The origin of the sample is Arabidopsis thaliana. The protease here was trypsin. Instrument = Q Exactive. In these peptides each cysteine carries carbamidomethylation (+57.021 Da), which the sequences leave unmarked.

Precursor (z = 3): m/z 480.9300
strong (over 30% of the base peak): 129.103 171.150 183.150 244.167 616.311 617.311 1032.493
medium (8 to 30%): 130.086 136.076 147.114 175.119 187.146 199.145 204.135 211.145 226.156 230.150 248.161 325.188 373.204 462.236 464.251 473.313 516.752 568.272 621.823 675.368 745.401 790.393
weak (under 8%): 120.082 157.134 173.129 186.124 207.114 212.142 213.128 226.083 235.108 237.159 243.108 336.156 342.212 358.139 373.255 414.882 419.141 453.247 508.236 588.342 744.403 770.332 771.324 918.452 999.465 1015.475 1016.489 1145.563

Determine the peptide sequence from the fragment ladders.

The neutral mass calculated from the precursor m/z 480.9300 and charge 3+ is 1439.768 Da.

Start at 19.018 (water plus a proton) and follow the y series from the C-terminus:
y1 147.114: +128.096 = K
y2 244.167: +97.053 = P
y4 473.313: +229.146 = a gap that fits K + T (order open)
y5 588.342: +115.029 = D
y6 675.368: +87.026 = S
y7 790.393: +115.025 = D
y8 918.452: +128.059 = Q
y9 1032.493: +114.041 = N
y10 1145.563: +113.070 = L/I
MH+ - last y ion: 295.21 = a gap, left open

The steps fix [295.21]LNQDSD[229.146]PK, where a mass stands for residues that they leave open. Mass does not tell L from I, so L stands for either.

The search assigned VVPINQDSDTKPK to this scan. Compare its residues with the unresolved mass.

- VVP: calculated 295.190, observed 295.21
- TK: calculated 229.143, observed 229.146
Whole peptide: calculated 1439.762 Da, measured 1439.768.

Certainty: firm
Fragment ions:
129.103 y_1-H2O
130.086 y_1-NH3
147.114 y_1
171.150 a_2
199.145 b_2
226.156 y_2-H2O
237.159 y_4²⁺
244.167 y_2
325.188 PIN internal
358.139 NQD internal
414.882 y_11³⁺
419.141 DSDT internal
453.247 PINQ internal
473.313 y_4
508.236 y_9-NH3²⁺
516.752 y_9²⁺
568.272 PINQD internal
588.342 y_5
621.823 y_11²⁺
675.368 y_6
790.393 y_7
918.452 y_8
1015.475 y_9-NH3
1032.493 y_9
1145.563 y_10